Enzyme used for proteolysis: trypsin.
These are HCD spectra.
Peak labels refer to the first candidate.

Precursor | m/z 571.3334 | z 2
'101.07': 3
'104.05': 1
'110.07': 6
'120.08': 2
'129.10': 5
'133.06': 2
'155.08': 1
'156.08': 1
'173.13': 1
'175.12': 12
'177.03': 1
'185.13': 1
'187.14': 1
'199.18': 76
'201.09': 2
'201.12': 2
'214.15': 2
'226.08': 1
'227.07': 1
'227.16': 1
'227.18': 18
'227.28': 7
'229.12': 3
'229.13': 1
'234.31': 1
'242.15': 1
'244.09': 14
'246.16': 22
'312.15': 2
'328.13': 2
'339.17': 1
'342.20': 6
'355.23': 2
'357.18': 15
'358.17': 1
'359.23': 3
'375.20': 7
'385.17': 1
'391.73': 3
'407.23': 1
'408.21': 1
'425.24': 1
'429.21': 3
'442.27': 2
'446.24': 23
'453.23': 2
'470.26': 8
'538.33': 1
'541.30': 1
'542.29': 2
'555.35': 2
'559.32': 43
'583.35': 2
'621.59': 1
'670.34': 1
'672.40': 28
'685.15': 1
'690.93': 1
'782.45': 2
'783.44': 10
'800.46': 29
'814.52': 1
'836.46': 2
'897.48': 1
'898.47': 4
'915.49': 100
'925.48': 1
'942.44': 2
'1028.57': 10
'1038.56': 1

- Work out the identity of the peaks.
  175.12  y1
246.16  y2
375.20  y3
446.24  y4
559.32  y5
672.40  y6
800.46  y7
915.49  y8
1028.57  y9
227.18  b2
342.20  b3
470.26  b4
583.35  b5
229.13  y2-NH3
358.17  y3-NH3
429.21  y4-NH3
542.29  y5-NH3
782.45  y7-H2O
783.44  y7-NH3
391.73  y7-H2O^2
897.48  y8-H2O
898.47  y8-NH3
453.23  b4-NH3
199.18  a2
442.27  a4
555.35  a5
185.13  internal-LA
201.09  internal-AE
201.12  internal-ID-CO
214.15  internal-QL-CO
229.12  internal-ID
242.15  internal-QL
244.09  internal-DQ
355.23  internal-QLL
357.18  internal-IDQ
101.07  Q immonium

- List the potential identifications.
  LIDQLLAEAR 99%